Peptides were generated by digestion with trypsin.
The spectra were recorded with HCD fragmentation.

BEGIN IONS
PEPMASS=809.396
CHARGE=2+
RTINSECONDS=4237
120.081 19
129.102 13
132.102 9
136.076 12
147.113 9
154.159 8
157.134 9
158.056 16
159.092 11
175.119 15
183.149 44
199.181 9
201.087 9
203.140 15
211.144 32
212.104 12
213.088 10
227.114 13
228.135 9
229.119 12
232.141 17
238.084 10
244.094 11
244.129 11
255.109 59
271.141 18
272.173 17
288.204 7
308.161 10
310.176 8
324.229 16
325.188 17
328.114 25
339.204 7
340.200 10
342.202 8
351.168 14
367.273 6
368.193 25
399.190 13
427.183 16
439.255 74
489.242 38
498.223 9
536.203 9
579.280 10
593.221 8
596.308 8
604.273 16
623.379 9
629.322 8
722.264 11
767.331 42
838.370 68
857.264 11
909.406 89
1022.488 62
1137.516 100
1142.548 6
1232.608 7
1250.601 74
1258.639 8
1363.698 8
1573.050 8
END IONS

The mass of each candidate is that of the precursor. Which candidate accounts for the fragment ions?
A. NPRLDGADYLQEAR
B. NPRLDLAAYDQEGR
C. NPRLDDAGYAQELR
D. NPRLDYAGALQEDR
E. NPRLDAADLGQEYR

Answer: B

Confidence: 0.90
Marked peaks:
* 175.119 = y1
* 232.141 = y2
* 489.242 = y4
* 604.273 = y5
* 767.331 = y6
* 838.370 = y7
* 909.406 = y8
* 1022.488 = y9
* 1137.516 = y10
* 1250.601 = y11
* 212.104 = b2
* 596.308 = b5
* 629.322 = b11^2
* 229.119 = LD internal
* 244.094 = DQ internal
* 342.202 = LDL internal
* 536.203 = YDQE internal
* 136.076 = Imm-Y